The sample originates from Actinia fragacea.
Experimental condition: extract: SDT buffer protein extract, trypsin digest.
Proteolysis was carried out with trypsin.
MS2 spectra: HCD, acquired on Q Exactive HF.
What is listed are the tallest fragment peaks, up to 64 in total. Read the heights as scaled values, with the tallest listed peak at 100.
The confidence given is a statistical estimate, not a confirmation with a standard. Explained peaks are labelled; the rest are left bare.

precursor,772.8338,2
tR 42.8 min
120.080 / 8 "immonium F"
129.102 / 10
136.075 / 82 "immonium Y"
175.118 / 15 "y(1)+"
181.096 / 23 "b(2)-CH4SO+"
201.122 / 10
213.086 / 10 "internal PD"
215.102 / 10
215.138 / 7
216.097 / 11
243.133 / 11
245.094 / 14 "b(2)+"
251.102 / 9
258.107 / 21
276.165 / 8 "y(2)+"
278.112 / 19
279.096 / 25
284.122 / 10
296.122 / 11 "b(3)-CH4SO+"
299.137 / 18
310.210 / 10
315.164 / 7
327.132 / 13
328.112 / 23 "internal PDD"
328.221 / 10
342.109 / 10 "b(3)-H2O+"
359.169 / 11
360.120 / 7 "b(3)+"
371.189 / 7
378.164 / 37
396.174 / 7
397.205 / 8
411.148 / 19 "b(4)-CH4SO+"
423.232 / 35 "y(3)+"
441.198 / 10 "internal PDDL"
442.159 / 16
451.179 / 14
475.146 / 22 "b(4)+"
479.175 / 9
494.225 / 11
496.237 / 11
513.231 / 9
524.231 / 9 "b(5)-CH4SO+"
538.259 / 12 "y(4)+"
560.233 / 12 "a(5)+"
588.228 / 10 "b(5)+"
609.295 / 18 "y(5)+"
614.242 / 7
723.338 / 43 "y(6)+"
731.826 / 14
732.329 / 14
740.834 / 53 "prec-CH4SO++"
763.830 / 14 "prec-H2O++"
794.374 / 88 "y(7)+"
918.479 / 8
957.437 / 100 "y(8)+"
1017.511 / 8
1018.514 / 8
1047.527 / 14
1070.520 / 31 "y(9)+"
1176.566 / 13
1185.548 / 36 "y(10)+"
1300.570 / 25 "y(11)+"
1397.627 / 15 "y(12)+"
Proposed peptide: M[+15.9949]PDDLYANADFTR
ID confidence: 98%
Close rivals: nothing close
Modifications: oxidation on M1
Precursor mass error: -5.3 ppm
Intensity explained: 64%
Bond coverage: 12 of 12
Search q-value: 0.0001
Protein match: beta-N-acetylhexosaminidase (LOC116300351, A0A6P8IF06)
Protein positions: 679-691
Peptide ends: one end was not made by the enzyme
Order not shown by the fragments: none